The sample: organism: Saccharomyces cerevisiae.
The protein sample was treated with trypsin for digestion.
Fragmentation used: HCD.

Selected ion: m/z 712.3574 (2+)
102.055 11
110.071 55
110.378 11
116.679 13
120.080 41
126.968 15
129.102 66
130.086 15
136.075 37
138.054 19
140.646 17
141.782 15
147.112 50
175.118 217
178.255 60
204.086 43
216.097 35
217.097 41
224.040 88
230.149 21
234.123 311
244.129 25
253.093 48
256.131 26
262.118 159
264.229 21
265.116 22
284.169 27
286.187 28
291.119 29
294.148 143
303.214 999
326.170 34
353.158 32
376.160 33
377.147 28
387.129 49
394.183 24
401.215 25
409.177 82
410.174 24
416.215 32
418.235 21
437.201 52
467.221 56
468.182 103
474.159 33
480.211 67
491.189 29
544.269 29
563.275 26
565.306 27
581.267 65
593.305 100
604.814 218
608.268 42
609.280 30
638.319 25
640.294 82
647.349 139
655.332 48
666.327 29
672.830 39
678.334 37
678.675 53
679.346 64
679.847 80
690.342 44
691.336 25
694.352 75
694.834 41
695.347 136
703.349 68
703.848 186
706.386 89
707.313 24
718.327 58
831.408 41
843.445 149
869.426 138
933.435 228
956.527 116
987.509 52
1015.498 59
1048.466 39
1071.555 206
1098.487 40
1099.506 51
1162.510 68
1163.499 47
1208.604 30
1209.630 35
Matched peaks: imm H 110.07 | imm Y 136.08 | b2 216.10 | PGT internal 256.13 | y2-18 265.12 | b3 353.16 | y4 437.20 | THDL internal 467.22 | b4 468.18 | b5 581.27 | y5 593.31 | y10(2+) 604.81 | y11(2+) 655.33 | precursor-18(2+) 703.35 | precursor-17(2+) 703.85 | y6 706.39 | b6 718.33 | b7 831.41 | y7 843.45 | y8 956.53 | b8 987.51 | y9 1071.56 | y10 1208.60
Best candidate: NTHDLHLRPGTY
Confidence: very strong
Modifications: none; Chemical formula: C62H94N20O19; Precursor error: -0.1 ppm; Explained intensity: 28%; Bond coverage: 8 of 11; Observed mass: 1422.700 Da; Order not shown by the fragments: P9-Y12